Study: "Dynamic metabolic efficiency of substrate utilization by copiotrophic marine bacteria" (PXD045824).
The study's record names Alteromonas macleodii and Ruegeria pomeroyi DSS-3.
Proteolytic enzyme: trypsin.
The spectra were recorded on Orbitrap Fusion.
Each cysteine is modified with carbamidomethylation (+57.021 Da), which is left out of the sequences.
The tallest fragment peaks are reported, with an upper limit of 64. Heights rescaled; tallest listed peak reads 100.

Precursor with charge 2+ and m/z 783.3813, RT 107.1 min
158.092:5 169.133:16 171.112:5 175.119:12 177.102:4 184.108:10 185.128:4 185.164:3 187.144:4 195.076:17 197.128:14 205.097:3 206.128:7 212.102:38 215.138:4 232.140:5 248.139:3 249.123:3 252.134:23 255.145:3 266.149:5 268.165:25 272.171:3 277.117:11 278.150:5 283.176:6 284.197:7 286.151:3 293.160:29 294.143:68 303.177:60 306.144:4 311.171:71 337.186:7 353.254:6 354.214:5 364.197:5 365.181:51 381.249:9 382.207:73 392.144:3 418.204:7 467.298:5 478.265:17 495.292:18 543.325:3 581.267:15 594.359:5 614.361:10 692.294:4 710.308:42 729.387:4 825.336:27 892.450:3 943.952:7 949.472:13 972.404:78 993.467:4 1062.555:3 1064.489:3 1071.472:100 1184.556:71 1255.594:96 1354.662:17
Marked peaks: y1 +R (175.119), y2 +G (232.140), y3 +A (303.177), y4 +D (418.204), y5 +Y (581.267), y6 +E (710.308), y7 +D (825.336), y8 +F (972.404), y9 +V (1071.472), y10 +I (1184.556), y11 +A (1255.594), y12 +V (1354.662), b2 +NP (212.102), b3 +V (311.171), b4 +A (382.207), b5 +I (495.292), b6 +V (594.359), y1-NH3 (158.092), y3-NH3 (286.151), y6-H2O (692.294), b2-NH3 (195.076), b3-H2O (293.160), b3-NH3 (294.143), b4-H2O (364.197), b4-NH3 (365.181), b5-NH3 (478.265), a2 (184.108), a3 (283.176), a4 (354.214), a5 (467.298), int(PV-CO) (169.133), int(VA) (171.112), int(AI) (185.128), int(PV) (197.128), int(PVA) (268.165), int(VAI) (284.197), int(PVAI) (381.249), int(FDE) (392.144)
Top hit: NPVAIVFDEYDAGR (very strong, 99%)
Modifications: none
Calculated mass: 1564.7522 Da
Error: -2.6 ppm
Intensity explained: 88%
Cleavages seen: 12 of 13
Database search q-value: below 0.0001
Taxon: Ruegeria pomeroyi
Observed mass: 1564.748 Da